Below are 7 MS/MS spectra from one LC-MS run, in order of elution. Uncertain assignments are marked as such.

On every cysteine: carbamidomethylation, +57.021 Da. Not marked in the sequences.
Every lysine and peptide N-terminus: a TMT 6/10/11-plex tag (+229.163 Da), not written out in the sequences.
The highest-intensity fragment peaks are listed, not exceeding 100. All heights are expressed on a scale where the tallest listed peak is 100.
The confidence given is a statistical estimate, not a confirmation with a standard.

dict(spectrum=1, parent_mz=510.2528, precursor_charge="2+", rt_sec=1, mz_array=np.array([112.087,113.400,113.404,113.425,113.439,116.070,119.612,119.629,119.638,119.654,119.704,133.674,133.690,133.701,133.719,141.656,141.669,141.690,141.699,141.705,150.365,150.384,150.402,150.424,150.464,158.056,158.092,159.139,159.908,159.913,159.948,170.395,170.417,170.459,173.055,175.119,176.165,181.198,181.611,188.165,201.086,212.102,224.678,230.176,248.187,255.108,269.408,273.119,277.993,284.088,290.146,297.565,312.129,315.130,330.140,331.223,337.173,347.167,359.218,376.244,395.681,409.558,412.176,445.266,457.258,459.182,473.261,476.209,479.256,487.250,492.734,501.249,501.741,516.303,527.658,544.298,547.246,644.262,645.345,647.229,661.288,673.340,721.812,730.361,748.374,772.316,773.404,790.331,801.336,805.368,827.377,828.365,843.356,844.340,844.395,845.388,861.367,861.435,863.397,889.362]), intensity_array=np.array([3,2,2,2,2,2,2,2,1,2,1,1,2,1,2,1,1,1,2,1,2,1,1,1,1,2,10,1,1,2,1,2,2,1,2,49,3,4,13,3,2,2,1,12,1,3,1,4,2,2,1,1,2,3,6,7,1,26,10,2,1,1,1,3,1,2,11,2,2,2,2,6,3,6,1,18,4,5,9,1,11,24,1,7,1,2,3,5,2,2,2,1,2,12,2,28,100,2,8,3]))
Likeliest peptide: ENAEGDR (99%)
Peak identities:
imm(R-NH3): 112.087
y1-NH3: 158.092
int GD: 173.055
y1: 175.119
int AE: 201.086
y2-NH3: 273.119
y2: 290.146
int NAE: 315.130
y3-NH3: 330.140
a1: 331.223
y3: 347.167
b1: 359.218
a2: 445.266
y4-NH3: 459.182
b2: 473.261
y4: 476.209
precursor-H2O^2: 501.249
precursor-NH3^2: 501.741
a3: 516.303
b3: 544.298
y5: 547.246
y6-NH3: 644.262
a4: 645.345
y6: 661.288
b4: 673.340
b5: 730.361
b6-H2O: 827.377
b6-NH3: 828.365
b6: 845.388

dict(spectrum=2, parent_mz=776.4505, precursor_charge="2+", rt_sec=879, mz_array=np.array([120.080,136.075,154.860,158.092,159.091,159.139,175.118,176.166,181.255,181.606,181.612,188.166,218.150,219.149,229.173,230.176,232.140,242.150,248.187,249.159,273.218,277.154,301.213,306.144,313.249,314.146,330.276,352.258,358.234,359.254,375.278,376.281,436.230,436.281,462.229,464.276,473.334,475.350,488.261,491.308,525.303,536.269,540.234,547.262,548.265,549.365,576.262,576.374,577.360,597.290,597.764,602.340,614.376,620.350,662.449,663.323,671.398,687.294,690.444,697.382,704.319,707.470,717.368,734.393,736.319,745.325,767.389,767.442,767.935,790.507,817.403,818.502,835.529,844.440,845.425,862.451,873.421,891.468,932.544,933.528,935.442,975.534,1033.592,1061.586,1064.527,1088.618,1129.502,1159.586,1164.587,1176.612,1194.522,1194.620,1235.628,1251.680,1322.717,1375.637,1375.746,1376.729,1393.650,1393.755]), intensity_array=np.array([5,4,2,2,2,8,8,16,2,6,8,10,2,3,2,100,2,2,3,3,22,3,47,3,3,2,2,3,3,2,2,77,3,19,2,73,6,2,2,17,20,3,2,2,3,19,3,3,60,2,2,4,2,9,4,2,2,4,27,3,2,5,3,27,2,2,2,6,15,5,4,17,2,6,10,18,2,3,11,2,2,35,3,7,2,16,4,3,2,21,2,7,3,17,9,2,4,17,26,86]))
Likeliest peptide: AYILQNEDK (99%)
Peak identities:
imm(Y): 136.075
int LQ: 242.150
int YI-CO: 249.159
a1: 273.218
int YI: 277.154
b1: 301.213
y1-NH3: 359.254
y1: 376.281
a2: 436.281
b2: 464.276
y2: 491.308
a3: 549.365
b3: 577.360
y3-H2O: 602.340
y3: 620.350
a4: 662.449
b4: 690.444
y4-NH3: 717.368
y4: 734.393
precursor-H2O^2: 767.442
precursor-NH3^2: 767.935
a5: 790.507
b5: 818.502
y5-H2O: 844.440
y5-NH3: 845.425
y5: 862.451
b6: 932.544
y6: 975.534
a7: 1033.592
b7: 1061.586
y7: 1088.618
b8-NH3: 1159.586
b8: 1176.612
y8: 1251.680

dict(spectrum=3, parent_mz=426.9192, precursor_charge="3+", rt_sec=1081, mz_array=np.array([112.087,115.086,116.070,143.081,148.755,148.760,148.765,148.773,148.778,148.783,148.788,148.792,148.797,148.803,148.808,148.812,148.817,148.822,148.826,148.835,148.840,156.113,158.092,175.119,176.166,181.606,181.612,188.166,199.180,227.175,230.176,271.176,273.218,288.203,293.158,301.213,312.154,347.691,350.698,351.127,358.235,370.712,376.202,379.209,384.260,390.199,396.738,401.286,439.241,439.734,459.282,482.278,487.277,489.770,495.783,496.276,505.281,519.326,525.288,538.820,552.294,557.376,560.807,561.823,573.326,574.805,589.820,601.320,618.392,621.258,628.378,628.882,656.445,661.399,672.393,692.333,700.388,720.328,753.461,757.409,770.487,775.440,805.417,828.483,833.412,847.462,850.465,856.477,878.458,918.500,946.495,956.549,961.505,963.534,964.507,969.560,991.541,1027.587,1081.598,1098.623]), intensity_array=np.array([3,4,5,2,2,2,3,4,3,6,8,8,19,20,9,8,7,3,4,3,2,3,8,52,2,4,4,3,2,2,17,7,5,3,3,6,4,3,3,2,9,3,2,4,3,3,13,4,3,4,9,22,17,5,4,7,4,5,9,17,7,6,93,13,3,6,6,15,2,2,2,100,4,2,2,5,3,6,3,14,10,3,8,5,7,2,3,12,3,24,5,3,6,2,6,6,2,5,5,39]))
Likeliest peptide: no peptide assigned

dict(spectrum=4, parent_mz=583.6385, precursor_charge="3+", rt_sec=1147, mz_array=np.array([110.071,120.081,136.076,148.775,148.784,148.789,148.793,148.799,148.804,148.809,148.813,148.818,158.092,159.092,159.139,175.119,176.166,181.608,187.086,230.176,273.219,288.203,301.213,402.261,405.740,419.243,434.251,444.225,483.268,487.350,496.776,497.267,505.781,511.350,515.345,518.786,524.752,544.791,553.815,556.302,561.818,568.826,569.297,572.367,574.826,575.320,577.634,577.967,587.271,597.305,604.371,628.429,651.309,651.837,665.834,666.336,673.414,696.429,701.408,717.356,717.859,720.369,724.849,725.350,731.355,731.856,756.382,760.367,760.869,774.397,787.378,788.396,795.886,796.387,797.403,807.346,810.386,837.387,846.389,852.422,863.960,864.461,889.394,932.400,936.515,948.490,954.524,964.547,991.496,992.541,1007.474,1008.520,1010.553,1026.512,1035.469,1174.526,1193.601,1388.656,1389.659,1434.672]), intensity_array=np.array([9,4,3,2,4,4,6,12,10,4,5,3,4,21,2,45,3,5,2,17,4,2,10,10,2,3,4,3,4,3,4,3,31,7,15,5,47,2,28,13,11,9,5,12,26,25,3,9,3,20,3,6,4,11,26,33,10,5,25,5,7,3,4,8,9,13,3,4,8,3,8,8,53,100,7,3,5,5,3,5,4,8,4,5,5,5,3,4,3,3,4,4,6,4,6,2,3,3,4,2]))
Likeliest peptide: ATLGEVGNAEHMLR plus a sodium ion in place of a proton (+21.982 Da), site not determined (90%)
Peak identities:
imm(H): 110.071
y1-NH3: 158.092
y1: 175.119
y2: 288.203
b2: 402.261
y3: 419.243
a3: 487.350
b3: 515.345
y4: 556.302
b4: 572.367
precursor-H2O^3: 577.634
precursor-NH3^3: 577.967
b11^2: 665.834
b11^2 iso1: 666.336
y13^2: 724.849
b12^2: 731.355
b12^2 iso1: 731.856
y6: 756.382
y7-H2O: 852.422
y9-H2O: 1008.520
y9: 1026.512
b10: 1193.601

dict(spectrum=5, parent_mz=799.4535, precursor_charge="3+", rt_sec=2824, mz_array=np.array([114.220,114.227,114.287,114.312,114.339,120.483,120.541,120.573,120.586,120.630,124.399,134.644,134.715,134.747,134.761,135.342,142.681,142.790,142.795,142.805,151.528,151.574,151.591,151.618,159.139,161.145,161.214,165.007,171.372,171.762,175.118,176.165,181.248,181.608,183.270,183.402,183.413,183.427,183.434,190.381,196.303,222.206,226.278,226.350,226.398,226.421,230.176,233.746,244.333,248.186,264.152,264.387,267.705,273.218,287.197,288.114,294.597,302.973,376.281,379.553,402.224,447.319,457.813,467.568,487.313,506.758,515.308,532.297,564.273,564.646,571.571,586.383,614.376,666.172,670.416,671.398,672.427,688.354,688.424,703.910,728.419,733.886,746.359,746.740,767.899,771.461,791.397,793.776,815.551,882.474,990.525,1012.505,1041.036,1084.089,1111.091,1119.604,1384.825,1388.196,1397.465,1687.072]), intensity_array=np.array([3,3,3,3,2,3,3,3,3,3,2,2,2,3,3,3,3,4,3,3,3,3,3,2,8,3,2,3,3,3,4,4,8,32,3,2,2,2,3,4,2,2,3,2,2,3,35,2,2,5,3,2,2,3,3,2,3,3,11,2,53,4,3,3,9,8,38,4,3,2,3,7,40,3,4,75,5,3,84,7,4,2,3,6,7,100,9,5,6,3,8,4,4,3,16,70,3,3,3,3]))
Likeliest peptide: unknown

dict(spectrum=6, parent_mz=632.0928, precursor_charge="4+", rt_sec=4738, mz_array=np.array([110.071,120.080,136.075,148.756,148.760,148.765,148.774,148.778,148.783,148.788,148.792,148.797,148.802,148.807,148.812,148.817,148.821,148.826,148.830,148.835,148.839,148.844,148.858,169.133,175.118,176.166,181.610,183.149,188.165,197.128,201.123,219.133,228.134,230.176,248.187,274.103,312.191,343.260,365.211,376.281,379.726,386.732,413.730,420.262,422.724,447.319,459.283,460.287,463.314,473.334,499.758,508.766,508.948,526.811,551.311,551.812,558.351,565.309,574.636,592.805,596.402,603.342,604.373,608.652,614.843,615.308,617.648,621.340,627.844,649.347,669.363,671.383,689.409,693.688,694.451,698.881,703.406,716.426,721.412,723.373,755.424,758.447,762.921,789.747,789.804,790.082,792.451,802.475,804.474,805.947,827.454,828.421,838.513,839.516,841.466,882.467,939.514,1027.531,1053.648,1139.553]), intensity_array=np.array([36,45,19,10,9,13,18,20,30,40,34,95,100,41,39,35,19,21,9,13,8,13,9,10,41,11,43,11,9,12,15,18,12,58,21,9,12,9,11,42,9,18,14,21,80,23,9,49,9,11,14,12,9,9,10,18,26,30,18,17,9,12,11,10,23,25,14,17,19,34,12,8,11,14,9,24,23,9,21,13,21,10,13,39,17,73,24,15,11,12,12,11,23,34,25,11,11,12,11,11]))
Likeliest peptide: DRVEDATLVLSVGDEVEAK and a sodium ion in place of a proton (+21.982 Da), position not fixed by the fragments (90%)
Peak identities:
b4^2: 365.211
y1: 376.281
y5^2: 413.730
b5^2: 422.724
y2: 447.319
y7^2: 499.758
b7^2: 508.766
y3-H2O: 558.351
b8^2: 565.309
y9^2: 592.805
b9^2: 614.843
precursor-NH3^4: 627.844
y10^2: 649.347
b10^2: 671.383
y11^2: 698.881
y12^2: 755.424
y13^2: 805.947
y14^2: 841.466

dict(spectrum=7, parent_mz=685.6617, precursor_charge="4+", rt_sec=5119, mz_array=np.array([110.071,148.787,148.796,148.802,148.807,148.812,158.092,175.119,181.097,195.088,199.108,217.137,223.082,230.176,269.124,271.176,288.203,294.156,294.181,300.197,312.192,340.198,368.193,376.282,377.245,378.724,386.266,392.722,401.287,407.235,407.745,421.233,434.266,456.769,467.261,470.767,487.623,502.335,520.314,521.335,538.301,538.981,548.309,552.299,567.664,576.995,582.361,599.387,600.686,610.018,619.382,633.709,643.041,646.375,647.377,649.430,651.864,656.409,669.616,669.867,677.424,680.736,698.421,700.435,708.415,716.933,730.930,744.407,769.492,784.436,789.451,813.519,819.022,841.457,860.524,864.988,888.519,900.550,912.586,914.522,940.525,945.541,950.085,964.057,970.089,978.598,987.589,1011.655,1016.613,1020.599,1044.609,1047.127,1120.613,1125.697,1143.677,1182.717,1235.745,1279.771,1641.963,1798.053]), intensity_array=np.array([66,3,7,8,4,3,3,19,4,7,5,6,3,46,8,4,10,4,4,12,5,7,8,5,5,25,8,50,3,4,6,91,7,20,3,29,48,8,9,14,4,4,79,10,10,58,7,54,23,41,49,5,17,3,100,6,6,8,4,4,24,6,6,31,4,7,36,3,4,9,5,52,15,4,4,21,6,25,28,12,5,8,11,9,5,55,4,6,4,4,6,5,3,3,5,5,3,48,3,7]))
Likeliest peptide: FGNVHGVYKPGNVVLTPTILR (99%)
Peak identities:
imm(H): 110.071
y1-NH3: 158.092
y1: 175.119
int TP-H2O: 181.097
int HG: 195.088
int TP: 199.108
int PGN: 269.124
y2-NH3: 271.176
y2: 288.203
int VHG: 294.156
int LTP-H2O: 294.181
y5^2: 300.197
int LTP: 312.192
int PGNV: 368.193
b1: 377.245
b5^2: 392.722
y3: 401.287
b6^2: 421.233
b2: 434.266
int PGNVV: 467.261
b7^2: 470.767
b9^3: 487.623
y4: 502.335
a3: 520.314
int YK: 521.335
b11^3: 538.981
b3: 548.309
b8^2: 552.299
b12^3: 576.995
y5-NH3: 582.361
y5: 599.387
b13^3: 610.018
a4: 619.382
b14^3: 643.041
b4: 647.377
int GVYK: 677.424
b15^3: 680.736
y17^3: 698.421
y6: 700.435
b9^2: 730.930
b5: 784.436
y7: 813.519
y13^2: 819.022
b6: 841.457
b12^2: 864.988
y14^2: 900.550
y8: 912.586
b13^2: 914.522
b7: 940.525
y15^2: 950.085
b14^2: 964.057
y16-NH3^2: 970.089
y16^2: 978.598
y9: 1011.655
b15^2: 1020.599
y17^2: 1047.127
y10: 1125.697
y11: 1182.717
y12: 1279.771

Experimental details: The sample was sourced from Escherichia coli. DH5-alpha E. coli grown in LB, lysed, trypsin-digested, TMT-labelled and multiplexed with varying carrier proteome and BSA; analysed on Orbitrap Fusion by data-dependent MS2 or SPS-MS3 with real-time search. Digested with trypsin. Instrument and fragmentation method: Orbitrap Fusion, HCD.